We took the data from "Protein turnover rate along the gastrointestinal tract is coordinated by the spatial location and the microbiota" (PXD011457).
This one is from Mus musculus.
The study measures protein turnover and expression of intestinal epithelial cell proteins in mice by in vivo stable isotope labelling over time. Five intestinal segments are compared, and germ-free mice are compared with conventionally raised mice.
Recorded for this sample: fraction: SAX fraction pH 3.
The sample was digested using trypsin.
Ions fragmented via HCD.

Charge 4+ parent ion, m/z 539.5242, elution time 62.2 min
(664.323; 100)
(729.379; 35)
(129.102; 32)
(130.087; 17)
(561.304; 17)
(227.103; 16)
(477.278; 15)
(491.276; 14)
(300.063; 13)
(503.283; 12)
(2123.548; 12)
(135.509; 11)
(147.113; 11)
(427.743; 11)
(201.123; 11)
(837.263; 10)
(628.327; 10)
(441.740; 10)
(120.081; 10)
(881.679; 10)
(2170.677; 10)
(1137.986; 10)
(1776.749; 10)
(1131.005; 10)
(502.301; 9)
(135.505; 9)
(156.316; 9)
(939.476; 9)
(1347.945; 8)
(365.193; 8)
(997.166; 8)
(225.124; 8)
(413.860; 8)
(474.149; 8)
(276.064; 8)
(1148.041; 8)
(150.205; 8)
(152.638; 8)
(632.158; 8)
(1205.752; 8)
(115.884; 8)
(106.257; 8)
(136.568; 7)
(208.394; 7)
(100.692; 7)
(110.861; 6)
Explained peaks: [(147.113, "y1 +K"), (503.283, "y4 +LQD"), (729.379, "y6 +PE"), (365.193, "y6++"), (441.740, "b6++"), (491.276, "b7++ +V"), (664.323, "b10++ +AC[Carbamidomethyl]D"), (129.102, "y1-H2O"), (130.087, "y1-NH3"), (120.081, "Imm-F")]
Best hit: FRRFFQVAC[Carbamidomethyl]DVPELQDK
How sure: 0.90
Mods: carbamidomethylation on C9
Calculated monoisotopic mass: 2154.0680 Da
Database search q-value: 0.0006
Source protein: Ras GTPase-activating-like protein IQGAP1 (Iqgap1, Q9JKF1)
Protein positions: 1262-1278
Precursor neutral mass: 2154.068 Da
Stretches of unproven order: F1-Q6, A8-D10, P12-E13, L14-D16